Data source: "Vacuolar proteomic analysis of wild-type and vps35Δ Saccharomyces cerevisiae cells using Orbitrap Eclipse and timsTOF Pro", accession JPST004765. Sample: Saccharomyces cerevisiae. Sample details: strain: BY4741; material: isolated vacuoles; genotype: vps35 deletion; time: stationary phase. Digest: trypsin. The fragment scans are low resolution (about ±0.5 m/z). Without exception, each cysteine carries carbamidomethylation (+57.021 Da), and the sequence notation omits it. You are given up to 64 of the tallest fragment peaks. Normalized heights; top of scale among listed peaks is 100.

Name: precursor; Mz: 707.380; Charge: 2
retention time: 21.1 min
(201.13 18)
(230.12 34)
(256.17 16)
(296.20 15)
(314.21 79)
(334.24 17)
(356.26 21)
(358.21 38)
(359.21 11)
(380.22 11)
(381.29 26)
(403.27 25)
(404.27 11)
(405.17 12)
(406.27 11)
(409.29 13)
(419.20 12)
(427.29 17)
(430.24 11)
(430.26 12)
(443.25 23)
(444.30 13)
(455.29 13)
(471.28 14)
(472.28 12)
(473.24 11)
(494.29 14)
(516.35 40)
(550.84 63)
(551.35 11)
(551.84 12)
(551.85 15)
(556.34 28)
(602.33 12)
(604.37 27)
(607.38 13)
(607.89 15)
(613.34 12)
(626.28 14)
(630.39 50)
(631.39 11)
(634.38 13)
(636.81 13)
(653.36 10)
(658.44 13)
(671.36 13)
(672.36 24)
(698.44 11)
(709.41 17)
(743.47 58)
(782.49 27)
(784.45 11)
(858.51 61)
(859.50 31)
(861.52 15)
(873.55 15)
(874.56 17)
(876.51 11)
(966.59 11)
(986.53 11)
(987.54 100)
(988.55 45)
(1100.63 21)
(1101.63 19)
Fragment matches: y3 +DIR at 403.27; y4 +I at 516.35; y5 +N at 630.39; y6 +I at 743.47; y7 +D at 858.51; y8 +E at 987.54; y8^2 at 494.29; y9 +I at 1100.63; y9^2 at 550.84; y10^2 +L at 607.38; b2 +EA at 201.13; b3 +L at 314.21; b4 +I at 427.29; b5 +E at 556.34; b6 +D at 671.36; b7 +I at 784.45; y5-17 at 613.34; b3-18 at 296.20; b4-18 at 409.29; b6-18 at 653.36; p-18^2 at 698.44; y5+i at 631.39; y7+i at 859.50; y8+i at 988.55
Potential peptides:
* EALIEDINIDIR [high, 99%]
Elemental formula: C61H104N16O22; Explained intensity: 54%; Cleavages seen: 8 of 11; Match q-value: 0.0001; From protein: Riboflavin kinase (FMN1, Q03778); Protein's organism: Saccharomyces cerevisiae; Measured neutral mass: 1412.745 Da; Order not fixed by the main ion series: E1-A2, D10-R12